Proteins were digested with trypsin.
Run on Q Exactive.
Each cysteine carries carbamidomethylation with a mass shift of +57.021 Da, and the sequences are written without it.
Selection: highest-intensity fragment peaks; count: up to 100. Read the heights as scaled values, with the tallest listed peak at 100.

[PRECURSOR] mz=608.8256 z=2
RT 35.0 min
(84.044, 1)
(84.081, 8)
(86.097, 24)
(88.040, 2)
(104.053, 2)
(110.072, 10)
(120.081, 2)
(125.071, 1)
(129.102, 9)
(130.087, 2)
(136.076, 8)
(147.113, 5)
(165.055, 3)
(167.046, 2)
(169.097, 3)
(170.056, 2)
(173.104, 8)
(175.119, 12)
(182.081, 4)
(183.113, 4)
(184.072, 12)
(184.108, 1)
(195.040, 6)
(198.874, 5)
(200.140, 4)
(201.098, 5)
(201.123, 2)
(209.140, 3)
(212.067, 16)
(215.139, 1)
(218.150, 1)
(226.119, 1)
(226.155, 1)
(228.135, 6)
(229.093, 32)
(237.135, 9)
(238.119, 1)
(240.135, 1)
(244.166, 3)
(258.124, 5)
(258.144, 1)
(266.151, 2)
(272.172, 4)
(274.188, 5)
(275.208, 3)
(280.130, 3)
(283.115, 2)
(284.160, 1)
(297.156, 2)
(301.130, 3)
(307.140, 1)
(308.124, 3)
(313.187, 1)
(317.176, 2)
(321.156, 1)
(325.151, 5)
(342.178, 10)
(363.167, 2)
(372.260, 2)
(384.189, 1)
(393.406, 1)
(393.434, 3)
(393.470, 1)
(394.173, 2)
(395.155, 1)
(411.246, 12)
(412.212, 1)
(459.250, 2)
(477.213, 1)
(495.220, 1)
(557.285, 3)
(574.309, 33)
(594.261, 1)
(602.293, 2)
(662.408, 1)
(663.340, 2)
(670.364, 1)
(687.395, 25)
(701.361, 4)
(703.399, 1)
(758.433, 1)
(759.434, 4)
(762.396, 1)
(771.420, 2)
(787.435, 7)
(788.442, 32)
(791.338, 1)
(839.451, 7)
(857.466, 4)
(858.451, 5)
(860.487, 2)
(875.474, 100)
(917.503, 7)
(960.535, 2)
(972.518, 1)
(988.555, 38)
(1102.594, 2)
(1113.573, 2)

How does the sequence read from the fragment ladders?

Precursor record: m/z 608.8256 | charge 2+ | neutral mass 1215.637 Da.

Reading the y ions from the C-terminus, with water plus a proton (19.018) as the start:
y1 175.119: +156.101 = R
y2 274.188: +99.069 = V
y3 411.246: +137.058 = H
y4 574.309: +163.063 = Y
y5 687.395: +113.086 = L/I
y6 788.442: +101.047 = T
y7 875.474: +87.032 = S
y8 988.555: +113.081 = L/I
y9 1102.594: +114.039 = N
Spacing between the final y ion and MH+: 114.05 = N

b series | from N-terminus | start H+ (1.007):
b2 229.093: +228.086 = maybe M + P, or N + N; order not shown
b3 342.178: +113.085 = L/I

NNLSTLYHVR, calculated mass 1215.636 Da, is the peptide that was matched. These steps cannot tell L from I.

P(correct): 0.99
Peak assignments: 86.097 = imm L/I | 110.072 = imm H | 136.076 = imm Y | 175.119 = y1 | 183.113 = int(LS-H2O) | 200.140 = int(NL-CO) | 201.098 = a2 | 201.123 = int(LS) | 209.140 = int(HV-CO) | 212.067 = b2-NH3 | 215.139 = int(TL) | 228.135 = int(NL) | 229.093 = b2 | 237.135 = int(HV) | 274.188 = y2 | 301.130 = int(YH) | 325.151 = b3-NH3 | 342.178 = b3 | 411.246 = y3 | 557.285 = y4-NH3 | 574.309 = y4 | 670.364 = y5-NH3 | 687.395 = y5 | 771.420 = y6-NH3 | 788.442 = y6 | 857.466 = y7-H2O | 858.451 = y7-NH3 | 875.474 = y7 | 988.555 = y8 | 1102.594 = y9